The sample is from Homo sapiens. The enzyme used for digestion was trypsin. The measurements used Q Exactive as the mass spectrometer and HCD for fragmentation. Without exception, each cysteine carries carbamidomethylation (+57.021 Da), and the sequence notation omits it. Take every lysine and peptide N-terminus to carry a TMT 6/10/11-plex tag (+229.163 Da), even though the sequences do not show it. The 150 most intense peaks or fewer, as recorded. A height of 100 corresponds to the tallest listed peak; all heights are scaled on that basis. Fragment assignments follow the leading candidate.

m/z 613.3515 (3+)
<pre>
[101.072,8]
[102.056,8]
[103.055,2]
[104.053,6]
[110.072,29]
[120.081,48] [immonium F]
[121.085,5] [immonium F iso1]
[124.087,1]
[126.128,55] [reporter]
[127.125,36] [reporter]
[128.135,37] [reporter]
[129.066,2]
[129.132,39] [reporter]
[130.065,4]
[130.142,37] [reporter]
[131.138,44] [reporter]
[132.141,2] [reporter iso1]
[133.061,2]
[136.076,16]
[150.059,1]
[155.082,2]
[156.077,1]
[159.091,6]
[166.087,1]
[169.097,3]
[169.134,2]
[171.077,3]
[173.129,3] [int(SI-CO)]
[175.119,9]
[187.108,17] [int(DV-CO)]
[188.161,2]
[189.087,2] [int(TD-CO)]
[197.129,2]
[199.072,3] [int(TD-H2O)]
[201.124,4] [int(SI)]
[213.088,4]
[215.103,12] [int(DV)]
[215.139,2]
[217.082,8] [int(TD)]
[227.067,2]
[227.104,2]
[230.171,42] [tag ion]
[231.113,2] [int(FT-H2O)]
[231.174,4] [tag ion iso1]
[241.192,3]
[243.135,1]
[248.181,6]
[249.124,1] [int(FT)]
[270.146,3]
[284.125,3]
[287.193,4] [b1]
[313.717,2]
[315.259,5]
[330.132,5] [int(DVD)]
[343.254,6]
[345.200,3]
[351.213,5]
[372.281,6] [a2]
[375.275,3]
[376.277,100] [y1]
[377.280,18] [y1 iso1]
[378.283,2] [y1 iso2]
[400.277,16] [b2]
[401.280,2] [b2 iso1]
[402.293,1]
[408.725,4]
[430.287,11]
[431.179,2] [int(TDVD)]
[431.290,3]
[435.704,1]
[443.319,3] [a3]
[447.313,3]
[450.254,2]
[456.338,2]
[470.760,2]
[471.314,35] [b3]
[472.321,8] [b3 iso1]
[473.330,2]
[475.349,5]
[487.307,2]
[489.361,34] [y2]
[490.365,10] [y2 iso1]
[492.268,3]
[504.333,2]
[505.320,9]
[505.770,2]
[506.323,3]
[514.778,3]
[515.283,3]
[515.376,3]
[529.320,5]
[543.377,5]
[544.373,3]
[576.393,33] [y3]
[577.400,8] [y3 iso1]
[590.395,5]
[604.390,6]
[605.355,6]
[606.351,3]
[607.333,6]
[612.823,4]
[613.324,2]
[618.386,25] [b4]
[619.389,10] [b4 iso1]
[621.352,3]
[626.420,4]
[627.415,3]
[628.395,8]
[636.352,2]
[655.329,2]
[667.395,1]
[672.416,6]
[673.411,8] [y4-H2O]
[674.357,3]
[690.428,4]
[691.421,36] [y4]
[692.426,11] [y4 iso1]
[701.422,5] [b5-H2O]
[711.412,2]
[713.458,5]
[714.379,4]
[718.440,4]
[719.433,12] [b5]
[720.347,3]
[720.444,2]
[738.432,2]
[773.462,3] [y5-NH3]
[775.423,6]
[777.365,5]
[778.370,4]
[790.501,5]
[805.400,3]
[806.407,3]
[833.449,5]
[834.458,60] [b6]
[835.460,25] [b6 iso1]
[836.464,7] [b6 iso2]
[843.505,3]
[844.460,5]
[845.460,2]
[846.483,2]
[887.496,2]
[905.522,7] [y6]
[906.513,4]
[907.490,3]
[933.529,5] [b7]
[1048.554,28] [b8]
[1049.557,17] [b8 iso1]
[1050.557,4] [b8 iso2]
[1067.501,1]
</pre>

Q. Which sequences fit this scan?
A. GLAFTDVDVDSIK
Est. probability: 99%

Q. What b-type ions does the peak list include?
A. b1, b2, b3, b4, b5, b6, b7 and b8.

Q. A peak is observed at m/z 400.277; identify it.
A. m/z 400.277: b2, the first 2 residues (GL), charge 1+.

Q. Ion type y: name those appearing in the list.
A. y1, y2, y3, y4 and y6.

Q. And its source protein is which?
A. Fibronectin (FN1, P02751), residues 1728 to 1740.